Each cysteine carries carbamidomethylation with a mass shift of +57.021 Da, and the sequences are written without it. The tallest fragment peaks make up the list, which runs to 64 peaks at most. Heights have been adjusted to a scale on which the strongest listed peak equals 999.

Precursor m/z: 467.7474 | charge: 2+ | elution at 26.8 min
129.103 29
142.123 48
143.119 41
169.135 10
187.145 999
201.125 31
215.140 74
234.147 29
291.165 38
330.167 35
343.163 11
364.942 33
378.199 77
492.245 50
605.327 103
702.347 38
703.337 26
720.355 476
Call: TIDLNSGSK
Estimated confidence: 0.99
Modifications: none
Calculated mass: 933.4767 Da
Explained intensity: 92%
Cleavages seen: 6 of 8
Protein match: Ras-related protein Rab-9B (RAB9B, Q9NP90)
Location: 187-195
Observed mass: 933.480 Da
Assigned peaks:
234.15: y2
291.17: y3
378.20: y4
492.25: y5
605.33: y6
720.36: y7
215.14: b2
330.17: b3
129.10: y1-H2O
702.35: y7-H2O
703.34: y7-NH3
187.15: a2
343.16: internal DLN

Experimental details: The biological material was derived from Homo sapiens. Fragmentation mode: HCD.